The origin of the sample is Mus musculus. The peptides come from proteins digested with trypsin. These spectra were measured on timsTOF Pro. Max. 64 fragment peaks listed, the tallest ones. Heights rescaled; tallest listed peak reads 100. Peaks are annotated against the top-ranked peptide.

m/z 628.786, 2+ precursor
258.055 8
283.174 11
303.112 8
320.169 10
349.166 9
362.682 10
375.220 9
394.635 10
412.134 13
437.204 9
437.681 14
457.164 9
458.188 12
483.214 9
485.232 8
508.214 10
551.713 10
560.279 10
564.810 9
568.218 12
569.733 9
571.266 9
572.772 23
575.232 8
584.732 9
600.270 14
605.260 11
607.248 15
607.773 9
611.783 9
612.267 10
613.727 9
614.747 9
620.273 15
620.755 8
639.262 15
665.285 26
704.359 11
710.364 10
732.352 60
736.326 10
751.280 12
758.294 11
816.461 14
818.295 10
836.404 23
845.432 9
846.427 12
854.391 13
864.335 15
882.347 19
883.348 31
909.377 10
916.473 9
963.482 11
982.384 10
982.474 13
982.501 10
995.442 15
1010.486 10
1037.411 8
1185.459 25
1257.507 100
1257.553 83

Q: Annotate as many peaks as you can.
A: y3 (375.220), y6 (732.352), y7 (845.432), y8 (982.501), b3 (412.134), b5 (639.262), b7 (882.347), b8 (995.442), b2-NH3 (258.055), b6-NH3 (751.280), b7-H2O (864.335), prec-NH3²⁺ (620.273)

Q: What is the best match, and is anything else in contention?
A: NC[+57.0215]HLNENIDK
Match confidence: secure, 99%
Lower-ranked matches: none

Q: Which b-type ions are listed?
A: b3, b5, b7 and b8.

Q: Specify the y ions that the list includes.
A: y3, y6, y7 and y8.

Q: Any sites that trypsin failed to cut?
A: No site was missed.